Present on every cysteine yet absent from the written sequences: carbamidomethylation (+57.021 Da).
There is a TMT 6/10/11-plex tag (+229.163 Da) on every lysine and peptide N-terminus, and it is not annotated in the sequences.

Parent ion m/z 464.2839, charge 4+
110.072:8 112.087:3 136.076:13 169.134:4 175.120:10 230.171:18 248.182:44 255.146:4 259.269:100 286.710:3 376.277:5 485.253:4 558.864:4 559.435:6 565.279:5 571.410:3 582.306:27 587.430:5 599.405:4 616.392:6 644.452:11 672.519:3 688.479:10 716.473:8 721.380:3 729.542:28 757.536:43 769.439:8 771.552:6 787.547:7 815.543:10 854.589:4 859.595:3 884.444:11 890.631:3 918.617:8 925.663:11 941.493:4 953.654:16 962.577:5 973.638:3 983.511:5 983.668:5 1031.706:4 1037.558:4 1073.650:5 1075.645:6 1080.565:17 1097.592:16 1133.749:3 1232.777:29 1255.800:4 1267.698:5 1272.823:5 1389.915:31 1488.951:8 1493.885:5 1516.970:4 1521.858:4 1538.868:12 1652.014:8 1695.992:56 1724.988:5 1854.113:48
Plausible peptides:
1) KGIPVYRPFYR, confident
Mods: only the fixed ones
Formula: C84[13C]8H142N20[15N]2O18
Monoisotopic mass: 1853.1082 Da
Precursor mass error: -0.9 ppm
Explained intensity: 42%
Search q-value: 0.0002
Protein: Putative teichuronic acid biosynthesis glycosyltransferase TuaC (tuaC, O32272)
Neutral mass: 1853.106 Da
Interpreted peaks: y1 = 175.12; y3 = 485.25; y4 = 582.31; y8 = 1097.59; y10 = 1267.70; b1 = 587.43; b2 = 644.45; b3 = 757.54; b4 = 854.59; b5 = 953.65; b6 2+ = 558.86; b7 = 1272.82; y4-NH3 = 565.28; y5-NH3 = 721.38; y6-NH3 = 884.44; y7-NH3 = 983.51; y8-NH3 = 1080.57; b7-NH3 = 1255.80; a1 = 559.44; a3 = 729.54; a5 = 925.66; p = 1854.11; immonium R-NH3 = 112.09; immonium Y = 136.08; cleaved tag = 230.17

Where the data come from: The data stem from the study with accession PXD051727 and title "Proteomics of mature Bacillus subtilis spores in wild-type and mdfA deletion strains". The sample material stems from Bacillus subtilis PY79. The digestion used trypsin. Instrument: Orbitrap Fusion.